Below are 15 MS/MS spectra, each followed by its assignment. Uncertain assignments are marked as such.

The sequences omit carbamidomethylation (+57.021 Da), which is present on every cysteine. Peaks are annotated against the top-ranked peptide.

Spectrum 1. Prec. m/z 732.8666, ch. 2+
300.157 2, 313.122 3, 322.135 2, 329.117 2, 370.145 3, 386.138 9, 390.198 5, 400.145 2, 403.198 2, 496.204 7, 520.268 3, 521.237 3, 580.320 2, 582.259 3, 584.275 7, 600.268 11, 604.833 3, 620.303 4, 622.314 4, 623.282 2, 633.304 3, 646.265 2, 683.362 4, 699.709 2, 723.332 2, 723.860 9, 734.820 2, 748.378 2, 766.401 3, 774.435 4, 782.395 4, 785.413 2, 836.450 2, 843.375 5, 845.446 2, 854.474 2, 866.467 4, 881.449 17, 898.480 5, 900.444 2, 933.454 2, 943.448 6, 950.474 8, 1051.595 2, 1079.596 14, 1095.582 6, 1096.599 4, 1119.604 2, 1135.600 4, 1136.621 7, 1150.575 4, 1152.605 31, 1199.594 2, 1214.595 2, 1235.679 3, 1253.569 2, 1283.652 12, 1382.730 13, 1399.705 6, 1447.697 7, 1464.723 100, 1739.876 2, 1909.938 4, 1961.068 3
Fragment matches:
313.122  y2 +MY
370.145  y3 +G
584.275  y4 +K(hib)
1214.595  y10
782.395  b7
881.449  b8 +V
1095.582  b9 +K(hib)
1152.605  b10 +G
1283.652  b11 +M
1150.575  y10-CH4SO
1135.600  b10-NH3
723.860  p-H2O^2
1464.723  p
Call: IHPVSTM(ox)VK(hib)GMY
How sure: 0.50
Lower-ranked matches: IHPVSTMVK(hib)GM(ox)Y - 0.35
The fragments leave the site open.
From protein: L-lactate dehydrogenase B chain (Ldhb, P16125)

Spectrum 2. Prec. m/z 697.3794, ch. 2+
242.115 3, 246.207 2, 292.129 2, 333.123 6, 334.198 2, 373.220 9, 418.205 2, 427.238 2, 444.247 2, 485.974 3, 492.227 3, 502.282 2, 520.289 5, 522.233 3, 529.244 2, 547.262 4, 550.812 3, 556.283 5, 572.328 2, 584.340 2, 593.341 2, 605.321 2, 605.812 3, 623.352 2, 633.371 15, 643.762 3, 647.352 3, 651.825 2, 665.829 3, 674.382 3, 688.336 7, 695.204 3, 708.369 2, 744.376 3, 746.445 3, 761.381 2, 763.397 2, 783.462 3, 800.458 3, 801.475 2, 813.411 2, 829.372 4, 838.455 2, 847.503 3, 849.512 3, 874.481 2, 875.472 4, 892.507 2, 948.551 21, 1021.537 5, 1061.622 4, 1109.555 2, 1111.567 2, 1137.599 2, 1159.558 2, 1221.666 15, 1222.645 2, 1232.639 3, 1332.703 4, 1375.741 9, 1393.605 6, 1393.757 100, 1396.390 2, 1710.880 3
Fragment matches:
373.220  y3 +PTR
520.289  y4 +F
633.371  y5 +L
847.503  y6 +K(hib)
948.551  y7 +T
1221.666  y9 +CL
333.123  b3 +TAC
761.381  b6 +LTK(hib)
1021.537  b8 +LF
502.282  y4-H2O
529.244  b5-H2O
1393.757  p
Call: TACLTK(hib)LFPTR
How sure: 0.90
Modified residues: hydroxyisobutyrylation on K6; Theoretical neutral mass: 1392.7435 Da; From protein: Succinate dehydrogenase [ubiquinone] flavoprotein subunit, mitochondrial (Sdha, Q8K2B3); Specificity: one end was not made by the enzyme; Order taken from the database: T1-A2, P9-R11

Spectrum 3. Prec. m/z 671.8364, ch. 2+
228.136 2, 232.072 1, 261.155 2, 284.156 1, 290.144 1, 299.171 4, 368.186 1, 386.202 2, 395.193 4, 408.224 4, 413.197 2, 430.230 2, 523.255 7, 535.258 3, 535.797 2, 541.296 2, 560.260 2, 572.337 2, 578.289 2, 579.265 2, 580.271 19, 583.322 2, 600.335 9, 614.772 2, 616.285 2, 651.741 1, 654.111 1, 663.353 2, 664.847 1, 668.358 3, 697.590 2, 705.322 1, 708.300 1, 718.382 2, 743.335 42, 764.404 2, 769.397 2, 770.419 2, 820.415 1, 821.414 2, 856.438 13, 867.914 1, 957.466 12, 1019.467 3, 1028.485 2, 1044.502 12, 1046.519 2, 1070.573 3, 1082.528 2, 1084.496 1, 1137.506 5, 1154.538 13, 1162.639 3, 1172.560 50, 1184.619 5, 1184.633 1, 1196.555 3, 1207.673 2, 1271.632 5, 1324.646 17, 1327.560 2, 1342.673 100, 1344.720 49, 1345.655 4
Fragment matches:
261.155  y2 +NK
408.224  y3 +F
523.255  y4 +D
580.271  y5 +G
743.335  y6 +Y
957.466  y7 +K(hib)
1044.502  y8 +S
1172.560  y9 +Q
1271.632  y10 +V
299.171  b3 +AVQ
386.202  b4 +S
600.335  b5 +K(hib)
820.415  b7 +YG
1082.528  b9 +DF
1196.555  b10 +N
1154.538  y9-H2O
368.186  b4-H2O
572.337  a5
228.136  int. VQ
430.230  int. QSK(hib)
Call: AVQSK(hib)YGDFNK
How sure: 0.90
Modified residues: hydroxyisobutyrylation on K5; Theoretical neutral mass: 1341.6565 Da; From protein: Moesin (Msn, P26041); Specificity: one end was not made by the enzyme; Order taken from the database: none

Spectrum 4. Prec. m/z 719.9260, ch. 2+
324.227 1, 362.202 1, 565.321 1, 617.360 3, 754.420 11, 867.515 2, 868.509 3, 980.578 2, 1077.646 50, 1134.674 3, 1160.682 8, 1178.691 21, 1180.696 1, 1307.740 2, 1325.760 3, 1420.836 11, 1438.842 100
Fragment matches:
617.360  y4
754.420  y5 +H
867.515  y6 +L
980.578  y7 +L
1077.646  y8 +P
1178.691  y9 +T
1325.760  y10 +F
362.202  b3 +IFT
1160.682  y9-H2O
1307.740  y10-H2O
1438.842  p
324.227  int. PLL
Call: IFTPLLHK(hib)IDR
How sure: 0.80

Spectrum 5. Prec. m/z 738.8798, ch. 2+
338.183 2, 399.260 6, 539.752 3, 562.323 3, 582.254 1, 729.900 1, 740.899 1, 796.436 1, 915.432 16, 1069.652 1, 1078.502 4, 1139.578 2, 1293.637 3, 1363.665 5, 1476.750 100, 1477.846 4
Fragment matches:
338.183  y2 +YR
582.254  y4 +ED
915.432  y7 +PHV
1078.502  y8 +Y
539.752  y8^2
1363.665  y10 +AK(hib)
399.260  b3 +IAK(hib)
562.323  b4 +Y
796.436  b6 +PH
1139.578  b9 +VED
1476.750  p
Call: IAK(hib)YPHVEDYR
How sure: 0.85
Modified residues: hydroxyisobutyrylation on K3; Theoretical neutral mass: 1475.7409 Da; From protein: Proteasome activator complex subunit 3 (Psme3, P61290); Order taken from the database: A2-K3, P5-H6, E8-D9, Y10-R11

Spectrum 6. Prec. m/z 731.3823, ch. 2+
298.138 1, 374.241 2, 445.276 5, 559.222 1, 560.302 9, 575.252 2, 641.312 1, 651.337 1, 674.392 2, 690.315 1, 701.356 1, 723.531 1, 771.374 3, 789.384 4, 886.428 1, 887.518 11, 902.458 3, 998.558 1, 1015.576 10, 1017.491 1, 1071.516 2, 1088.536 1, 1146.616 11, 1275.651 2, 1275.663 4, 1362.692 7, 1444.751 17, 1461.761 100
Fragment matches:
374.241  y3 +QVK
445.276  y4 +A
560.302  y5 +D
887.518  y7 +K(hib)L
1015.576  y8 +Q
1146.616  y9 +M
1275.663  y10 +E
1362.692  y11 +S
575.252  b5
789.384  b6 +K(hib)
902.458  b7 +L
1017.491  b8 +D
1088.536  b9 +A
998.558  y8-NH3
298.138  b3-H2O
771.374  b6-H2O
1071.516  b9-NH3
1461.761  p
Call: VSEMQK(hib)LDAQVK
How sure: 0.90
Modified residues: hydroxyisobutyrylation on K6; Theoretical neutral mass: 1460.7545 Da; From protein: Dolichyl-diphosphooligosaccharide--protein glycosyltransferase subunit 1 (Rpn1, Q91YQ5); Order taken from the database: Q10-K12

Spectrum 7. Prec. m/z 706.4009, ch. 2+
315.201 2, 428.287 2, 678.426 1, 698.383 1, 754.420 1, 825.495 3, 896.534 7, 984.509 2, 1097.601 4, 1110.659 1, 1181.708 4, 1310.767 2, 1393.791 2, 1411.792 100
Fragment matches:
315.201  y3 +PAK
428.287  y4 +I
678.426  y6 +LH
825.495  y7 +F
896.534  y8 +A
1110.659  y9 +K(hib)
1181.708  y10 +A
1310.767  y11 +E
984.509  b8
1097.601  b9 +I
1411.792  p
Call: TEAK(hib)AFLHIPAK
How sure: 0.90
Modified residues: hydroxyisobutyrylation on K4; Theoretical neutral mass: 1410.7871 Da; From protein: Nidogen-1 (Nid1, P10493); Order taken from the database: L7-H8, P10-K12

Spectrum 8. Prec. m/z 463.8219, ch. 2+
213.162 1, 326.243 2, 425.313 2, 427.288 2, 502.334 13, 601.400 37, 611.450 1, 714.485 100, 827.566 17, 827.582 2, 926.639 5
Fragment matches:
502.334  y3 +K(hib)IR
601.400  y4 +V
714.485  y5 +L
827.566  y6 +L
213.162  b2 +VL
326.243  b3 +L
425.313  b4 +V
926.639  p
427.288  int. LVK(hib)
Call: VLLVK(hib)IR
How sure: 0.90
Modified residues: hydroxyisobutyrylation on K5; Theoretical neutral mass: 925.6324 Da; Order taken from the database: K5-R7

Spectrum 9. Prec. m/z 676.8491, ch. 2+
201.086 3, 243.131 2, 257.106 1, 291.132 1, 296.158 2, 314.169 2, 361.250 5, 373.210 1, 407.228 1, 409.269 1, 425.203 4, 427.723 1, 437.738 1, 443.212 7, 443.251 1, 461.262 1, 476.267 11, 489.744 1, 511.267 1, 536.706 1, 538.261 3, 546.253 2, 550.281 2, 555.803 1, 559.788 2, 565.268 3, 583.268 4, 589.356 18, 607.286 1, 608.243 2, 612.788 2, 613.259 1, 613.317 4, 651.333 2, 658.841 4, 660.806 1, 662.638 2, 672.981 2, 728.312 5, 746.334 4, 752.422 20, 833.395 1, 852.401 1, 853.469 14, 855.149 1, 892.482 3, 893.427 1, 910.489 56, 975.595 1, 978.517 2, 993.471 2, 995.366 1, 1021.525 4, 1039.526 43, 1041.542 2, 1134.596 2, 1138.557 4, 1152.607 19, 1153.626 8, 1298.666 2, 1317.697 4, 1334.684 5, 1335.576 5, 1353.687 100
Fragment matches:
361.250  y2 +K(hib)K
476.267  y3 +D
589.356  y4 +I
752.422  y5 +Y
853.469  y6 +T
910.489  y7 +G
1039.526  y8 +E
1152.607  y9 +I
201.086  b2 +EA
314.169  b3 +I
443.212  b4 +E
892.482  y7-H2O
1021.525  y8-H2O
511.267  y8-H2O^2
1134.596  y9-H2O
296.158  b3-H2O
425.203  b4-H2O
583.268  b6-H2O
746.334  b7-H2O
243.131  int. IE
443.251  int. IDK(hib)
Call: EAIEGTYIDK(hib)K
How sure: 0.90
Modified residues: hydroxyisobutyrylation on K10; Theoretical neutral mass: 1351.6871 Da; Order taken from the database: E1-A2, K10-K11

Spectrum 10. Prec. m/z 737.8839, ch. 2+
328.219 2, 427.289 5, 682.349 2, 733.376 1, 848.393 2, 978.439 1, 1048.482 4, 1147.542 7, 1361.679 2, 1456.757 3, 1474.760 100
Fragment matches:
733.376  y7
848.393  y8 +D
1048.482  y10 +AE
1147.542  y11 +V
1361.679  y12 +K(hib)
328.219  b2 +IK(hib)
427.289  b3 +V
1474.760  p
Call: IK(hib)VAEDETEAGVK
How sure: 0.40

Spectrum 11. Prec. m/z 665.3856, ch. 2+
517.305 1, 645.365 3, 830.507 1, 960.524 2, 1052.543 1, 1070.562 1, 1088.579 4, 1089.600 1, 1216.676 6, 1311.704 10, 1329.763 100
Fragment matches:
830.507  y6
1088.579  y8 +EE
1216.676  y9 +K
1070.562  b8
1052.543  b8-H2O
1329.763  p
Call: IKEENEK(hib)LLK
How sure: 0.35

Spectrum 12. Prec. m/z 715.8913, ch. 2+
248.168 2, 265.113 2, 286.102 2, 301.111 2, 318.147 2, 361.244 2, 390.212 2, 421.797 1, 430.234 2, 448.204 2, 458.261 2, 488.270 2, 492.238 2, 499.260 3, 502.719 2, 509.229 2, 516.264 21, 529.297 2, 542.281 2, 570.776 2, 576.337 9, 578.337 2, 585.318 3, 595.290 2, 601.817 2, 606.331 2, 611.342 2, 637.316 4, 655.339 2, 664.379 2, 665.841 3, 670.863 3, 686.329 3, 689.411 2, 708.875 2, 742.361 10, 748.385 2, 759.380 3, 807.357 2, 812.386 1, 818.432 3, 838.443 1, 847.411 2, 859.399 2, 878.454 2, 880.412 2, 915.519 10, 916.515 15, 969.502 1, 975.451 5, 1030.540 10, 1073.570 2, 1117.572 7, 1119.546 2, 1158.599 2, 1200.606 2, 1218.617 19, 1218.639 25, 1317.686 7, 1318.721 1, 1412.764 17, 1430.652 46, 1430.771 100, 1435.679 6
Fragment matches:
361.244  y2 +K(hib)K
576.337  y4 +NT
689.411  y5 +I
915.519  y7 +PE
458.261  y7^2
1030.540  y8 +D
1117.572  y9 +S
1218.617  y10 +T
1317.686  y11 +V
516.264  b5
742.361  b7 +PE
1200.606  y10-H2O
488.270  a5
1430.771  p
Call: LVTSDPEINTK(hib)K
How sure: 0.65
Lower-ranked matches: LVTSDPEINTKK(hib) - 0.25
The fragments leave the site open.
From protein: Nuclear migration protein nudC (Nudc, O35685)

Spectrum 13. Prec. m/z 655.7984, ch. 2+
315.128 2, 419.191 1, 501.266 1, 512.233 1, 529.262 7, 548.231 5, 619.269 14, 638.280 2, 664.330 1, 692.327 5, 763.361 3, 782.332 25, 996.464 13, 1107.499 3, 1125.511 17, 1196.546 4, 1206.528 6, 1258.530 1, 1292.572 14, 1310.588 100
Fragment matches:
419.191  y3 +EDR
548.231  y4 +E
619.269  y5 +A
782.332  y6 +Y
996.464  y7 +K(hib)
1125.511  y8 +E
1196.546  y9 +A
315.128  b3 +NAE
529.262  b4 +K(hib)
692.327  b5 +Y
763.361  b6 +A
1107.499  y8-H2O
512.233  b4-NH3
501.266  a4
664.330  a5
1310.588  p
Call: NAEK(hib)YAEEDR
How sure: 0.90
Modified residues: hydroxyisobutyrylation on K4; Theoretical neutral mass: 1309.5786 Da; From protein: Stress-70 protein, mitochondrial (Hspa9, P38647); Order taken from the database: E8-R10

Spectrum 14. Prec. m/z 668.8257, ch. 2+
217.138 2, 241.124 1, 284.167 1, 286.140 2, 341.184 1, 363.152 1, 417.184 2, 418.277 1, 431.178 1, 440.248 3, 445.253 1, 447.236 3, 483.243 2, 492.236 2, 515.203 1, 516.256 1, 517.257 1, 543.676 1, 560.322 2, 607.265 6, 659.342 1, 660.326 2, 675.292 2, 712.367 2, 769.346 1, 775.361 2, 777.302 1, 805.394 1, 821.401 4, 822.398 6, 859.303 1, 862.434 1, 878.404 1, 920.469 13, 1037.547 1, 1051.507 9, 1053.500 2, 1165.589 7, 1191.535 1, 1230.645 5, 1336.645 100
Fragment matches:
284.167  y2 +HK
447.236  y3 +Y
607.265  y4 +C
821.401  y5 +K(hib)
920.469  y6 +V
1051.507  y7 +M
286.140  b3 +GDI
417.184  b4 +M
516.256  b5 +V
712.367  b6-H2O
1336.645  p
675.292  int. K(hib)CYH
Call: GDIMVK(hib)CYHK
How sure: 0.90
Modified residues: hydroxyisobutyrylation on K6; Theoretical neutral mass: 1335.6315 Da; From protein: Tensin-3 (Tns3, Q5SSZ5); Order taken from the database: G1-I3, H9-K10

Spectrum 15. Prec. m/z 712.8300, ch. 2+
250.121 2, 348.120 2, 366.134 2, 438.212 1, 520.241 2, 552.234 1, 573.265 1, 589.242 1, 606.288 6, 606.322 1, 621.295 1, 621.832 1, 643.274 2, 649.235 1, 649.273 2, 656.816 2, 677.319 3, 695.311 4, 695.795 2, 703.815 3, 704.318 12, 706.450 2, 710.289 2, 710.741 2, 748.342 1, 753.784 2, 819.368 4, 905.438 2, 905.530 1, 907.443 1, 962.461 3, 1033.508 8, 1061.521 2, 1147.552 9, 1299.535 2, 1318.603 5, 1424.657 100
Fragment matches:
649.273  y5
748.342  y6 +V
819.368  y7 +A
1033.508  y8 +K(hib)
1147.552  y9 +N
606.288  b4
677.319  b5 +A
905.438  b7 +VE
573.265  b9-H2O^2
250.121  a2
703.815  p-H2O^2
704.318  p-NH3^2
1424.657  p
Call: NYNK(hib)AVEEEDK
How sure: 0.90
Modified residues: hydroxyisobutyrylation on K4; Theoretical neutral mass: 1423.6467 Da; From protein: 26S proteasome non-ATPase regulatory subunit 14 (Psmd14, O35593); Order taken from the database: N1-Y2, E8-K11

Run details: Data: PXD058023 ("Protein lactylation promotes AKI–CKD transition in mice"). Organism of origin: Mus musculus. Protease: trypsin. MS instrument: timsTOF Pro. Charge deconvolution was applied to those fragments whose charge was readable.